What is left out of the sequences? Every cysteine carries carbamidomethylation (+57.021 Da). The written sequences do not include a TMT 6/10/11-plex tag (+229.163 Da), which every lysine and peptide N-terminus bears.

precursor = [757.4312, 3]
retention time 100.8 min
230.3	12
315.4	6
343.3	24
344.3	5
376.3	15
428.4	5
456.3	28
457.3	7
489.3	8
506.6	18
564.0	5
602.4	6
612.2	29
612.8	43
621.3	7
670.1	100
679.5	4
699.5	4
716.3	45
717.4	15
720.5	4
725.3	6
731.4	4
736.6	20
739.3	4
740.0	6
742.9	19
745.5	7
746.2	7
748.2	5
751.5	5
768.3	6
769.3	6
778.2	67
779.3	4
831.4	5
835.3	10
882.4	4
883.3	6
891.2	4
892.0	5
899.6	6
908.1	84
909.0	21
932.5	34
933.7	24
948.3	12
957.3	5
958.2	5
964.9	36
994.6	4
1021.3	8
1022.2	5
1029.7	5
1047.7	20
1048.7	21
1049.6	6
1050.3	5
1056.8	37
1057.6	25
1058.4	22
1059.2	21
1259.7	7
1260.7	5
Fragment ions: 343.3 b1+, 376.3 y1+, 428.4 a2+, 456.3 b2+, 457.3 b2+ M+1, 489.3 y2+, 506.6 b8++ or y11+++, 602.4 y3+, 612.8 b10++, 621.3 y9-H2O++, 670.1 b11++, 679.5 b5-H2O+, 716.3 y4+, 717.4 y4+ M+1, 720.5 b12++, 778.2 b13++, 835.3 b14++, 882.4 b15-H2O++, 908.1 y15++, 932.5 y6+, 948.3 b16++, 964.9 y16++, 1047.7 y7+, 1259.7 y9+, 1260.7 y9+ M+1
Interpretation: LLPGSGTRPDDTDNLLK 99%
Error: +1.5 ppm
Matched intensity: 60%
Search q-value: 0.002
Measured neutral mass: 2269.272 Da
Specificity: one end was not made by the enzyme

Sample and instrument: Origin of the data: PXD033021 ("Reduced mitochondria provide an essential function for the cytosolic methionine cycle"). Taxonomy: Paratrimastix pyriformis. Sample details: material: cells; tmt channels: differential centrifugation subcellular fractions (LOPIT). The proteins had been digested by trypsin. Note that the data were acquired on Orbitrap Fusion with CID fragmentation. Fragment masses are of low resolution, good to about 0.5 m/z.